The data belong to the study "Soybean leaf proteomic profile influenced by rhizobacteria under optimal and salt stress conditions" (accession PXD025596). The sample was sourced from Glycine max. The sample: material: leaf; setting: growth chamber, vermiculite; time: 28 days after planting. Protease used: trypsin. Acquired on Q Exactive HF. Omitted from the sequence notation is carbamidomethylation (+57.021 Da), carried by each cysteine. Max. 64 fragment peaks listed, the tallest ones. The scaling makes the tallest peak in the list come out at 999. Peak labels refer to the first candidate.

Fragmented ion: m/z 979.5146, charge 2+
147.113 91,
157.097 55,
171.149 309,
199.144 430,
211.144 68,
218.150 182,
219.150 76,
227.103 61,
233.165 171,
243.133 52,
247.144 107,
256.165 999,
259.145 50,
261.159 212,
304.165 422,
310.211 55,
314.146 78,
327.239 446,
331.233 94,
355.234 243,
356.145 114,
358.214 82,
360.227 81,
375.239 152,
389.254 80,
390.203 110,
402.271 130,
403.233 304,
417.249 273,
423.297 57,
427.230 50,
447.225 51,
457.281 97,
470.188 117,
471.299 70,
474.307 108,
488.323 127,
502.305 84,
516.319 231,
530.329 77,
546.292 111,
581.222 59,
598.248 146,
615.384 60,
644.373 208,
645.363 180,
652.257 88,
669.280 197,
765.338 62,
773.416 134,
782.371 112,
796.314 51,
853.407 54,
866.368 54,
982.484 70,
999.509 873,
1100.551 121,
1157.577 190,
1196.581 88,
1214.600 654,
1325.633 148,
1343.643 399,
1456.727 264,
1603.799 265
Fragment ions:
y1 +K 147.113
y2 +A 218.150
y3 +I 331.233
y4 +A 402.271
y5 +Q 530.329
y6 +N 644.373
y7 +E 773.416
y9 +PE 999.509
y10 +T 1100.551
y11 +G 1157.577
y12 +G 1214.600
y13 +E 1343.643
y14 +L 1456.727
y15 +F 1603.799
b2 +VV 199.144
b3 +G 256.165
b4 +V 355.234
b5 +F 502.305
b6 +L 615.384
y9-NH3 982.484
y12-H2O 1196.581
y13-H2O 1325.633
a2 171.149
a4 327.239
a5 474.307
VG internal 157.097
VF-CO internal 219.150
PE internal 227.103
FL-CO internal 233.165
LE internal 243.133
VF internal 247.144
FL internal 261.159
GVF internal 304.165
NQA internal 314.146
PEE internal 356.145
VFL internal 360.227
FLE internal 390.203
VGVF internal 403.233
GVFL internal 417.249
NQAI internal 427.230
FLEG internal 447.225
PEEN internal 470.188
PEENQ internal 598.248
PEENQA internal 669.280
ID: VVGVFLEGGTPEENQAIAK [99%]
Modified residues: none | Intensity explained: 84% | Residues whose order the peaks leave open: P11-E12